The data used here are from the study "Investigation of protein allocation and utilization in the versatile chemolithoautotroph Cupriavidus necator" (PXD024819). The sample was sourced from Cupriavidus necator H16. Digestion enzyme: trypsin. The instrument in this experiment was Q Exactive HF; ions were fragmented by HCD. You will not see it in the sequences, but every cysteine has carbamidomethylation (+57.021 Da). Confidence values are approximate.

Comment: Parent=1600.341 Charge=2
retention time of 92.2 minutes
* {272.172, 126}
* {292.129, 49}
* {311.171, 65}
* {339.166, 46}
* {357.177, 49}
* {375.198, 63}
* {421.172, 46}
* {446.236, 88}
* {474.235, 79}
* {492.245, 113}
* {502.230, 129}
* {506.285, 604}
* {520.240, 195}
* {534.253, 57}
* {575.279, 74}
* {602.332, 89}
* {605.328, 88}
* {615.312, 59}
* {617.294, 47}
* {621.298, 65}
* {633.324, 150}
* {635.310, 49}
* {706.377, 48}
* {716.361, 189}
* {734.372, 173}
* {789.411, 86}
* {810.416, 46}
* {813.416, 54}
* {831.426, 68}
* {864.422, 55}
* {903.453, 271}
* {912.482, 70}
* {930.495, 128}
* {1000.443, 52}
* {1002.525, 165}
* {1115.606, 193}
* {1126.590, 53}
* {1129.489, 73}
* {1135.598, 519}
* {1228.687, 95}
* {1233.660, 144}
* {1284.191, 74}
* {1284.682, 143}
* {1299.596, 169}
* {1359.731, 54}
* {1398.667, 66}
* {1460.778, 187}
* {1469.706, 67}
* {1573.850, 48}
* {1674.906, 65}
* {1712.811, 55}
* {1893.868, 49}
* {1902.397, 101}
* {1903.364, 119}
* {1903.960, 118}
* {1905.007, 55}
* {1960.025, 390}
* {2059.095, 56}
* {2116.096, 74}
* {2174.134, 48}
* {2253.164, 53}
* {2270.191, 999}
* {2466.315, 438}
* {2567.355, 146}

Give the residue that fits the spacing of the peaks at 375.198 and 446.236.
gap=71.038; residue=alanine (A); residue mass=71.037

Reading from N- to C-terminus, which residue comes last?
Arginine, symbol R.

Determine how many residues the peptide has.
The peptide is 31 residues long.

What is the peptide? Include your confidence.
EVAGYITPVPGGVGPMTITMLLVNTLEAAER
Conf.: 0.99

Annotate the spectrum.
int(AGY) (292.129), int(VPGG) (311.171), b4-H2O (339.166), b4 (357.177), y3 (375.198), y4 (446.236), a5 (492.245), b5-H2O (502.230), b5 (520.240), y5 (575.279), a6 (605.328), b6-H2O (615.312), b6 (633.324), a7 (706.377), b7-H2O (716.361), b7 (734.372), y7 (789.411), b8-H2O (813.416), b8 (831.426), y8 (903.453), b9-H2O (912.482), b9 (930.495), y9 (1002.525), y10 (1115.606), y22-H2O^2 (1126.590), y22^2 (1135.598), y11 (1228.687), y24^2 (1233.660), y25^2 (1284.191), y25^2 iso1 (1284.682), y12 (1359.731), y13 (1460.778), y14 (1573.850), y15 (1674.906), y18 (1960.025), y19 (2059.095), y22-NH3 (2253.164), y22 (2270.191), y24 (2466.315), y25 (2567.355)

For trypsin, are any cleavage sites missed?
Missed sites: 0.